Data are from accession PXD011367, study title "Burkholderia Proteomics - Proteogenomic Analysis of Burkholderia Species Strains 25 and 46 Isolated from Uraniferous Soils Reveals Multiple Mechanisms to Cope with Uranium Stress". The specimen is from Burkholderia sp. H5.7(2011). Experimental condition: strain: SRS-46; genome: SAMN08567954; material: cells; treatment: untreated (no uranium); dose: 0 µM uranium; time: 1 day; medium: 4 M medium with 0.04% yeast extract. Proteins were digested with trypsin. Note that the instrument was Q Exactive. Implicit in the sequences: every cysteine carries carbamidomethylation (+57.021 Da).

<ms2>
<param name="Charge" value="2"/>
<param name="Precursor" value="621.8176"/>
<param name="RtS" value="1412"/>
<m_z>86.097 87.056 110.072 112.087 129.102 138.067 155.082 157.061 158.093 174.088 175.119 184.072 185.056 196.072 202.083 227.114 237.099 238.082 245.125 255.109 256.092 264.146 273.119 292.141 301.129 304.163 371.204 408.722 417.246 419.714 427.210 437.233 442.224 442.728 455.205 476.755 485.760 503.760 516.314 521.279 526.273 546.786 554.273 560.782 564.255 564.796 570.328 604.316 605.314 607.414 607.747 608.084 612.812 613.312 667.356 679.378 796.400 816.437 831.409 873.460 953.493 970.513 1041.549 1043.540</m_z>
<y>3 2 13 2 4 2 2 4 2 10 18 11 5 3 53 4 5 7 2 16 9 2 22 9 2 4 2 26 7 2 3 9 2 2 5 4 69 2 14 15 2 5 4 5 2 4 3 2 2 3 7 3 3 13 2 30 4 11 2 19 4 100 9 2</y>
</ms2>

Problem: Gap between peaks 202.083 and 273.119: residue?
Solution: The peaks are 71.036 apart, matching alanine (A) with residue mass 71.037.

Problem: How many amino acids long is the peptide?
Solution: 11 residues long.

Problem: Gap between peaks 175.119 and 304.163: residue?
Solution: The gap equals 129.044 and corresponds to glutamate (E), which has a residue mass of 129.043.

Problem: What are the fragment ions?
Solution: 175.119 -> y1 +R, 304.163 -> y2 +E, 417.246 -> y3 +I, 516.314 -> y4 +V, 679.378 -> y5 +Y, 816.437 -> y6 +H, 408.722 -> y6++, 873.460 -> y7 +G, 437.233 -> y7++, 970.513 -> y8 +P, 485.760 -> y8++, 1041.549 -> y9 +A, 521.279 -> y9++, 564.796 -> y10++ +S, 202.083 -> b2 +NS, 273.119 -> b3 +A, 564.255 -> b6 +PGH, 158.093 -> y1-NH3, 953.493 -> y8-NH3, 476.755 -> y8-H2O++, 184.072 -> b2-H2O, 185.056 -> b2-NH3, 255.109 -> b3-H2O, 256.092 -> b3-NH3, 87.056 -> a1, 174.088 -> a2, 245.125 -> a3, 612.812 -> precursor-H2O++, 155.082 -> internal PG, 292.141 -> internal PGH, 301.129 -> internal HY, 455.205 -> internal PGHY, 554.273 -> internal PGHYV, 667.356 -> internal PGHYVI, 86.097 -> imm L/I, 110.072 -> imm H, 112.087 -> imm R-NH3

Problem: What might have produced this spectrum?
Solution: NSAPGHYVIER
Match probability: 99%
Competing matches: nothing close

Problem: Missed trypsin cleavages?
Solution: Count: 0.

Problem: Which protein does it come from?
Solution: ferredoxin--NADP(+) reductase (C5615_00730, A0A2S8J5K6, Burkholderia cepacia), residues 242 to 252; the same sequence is also encoded elsewhere (other genes: 6).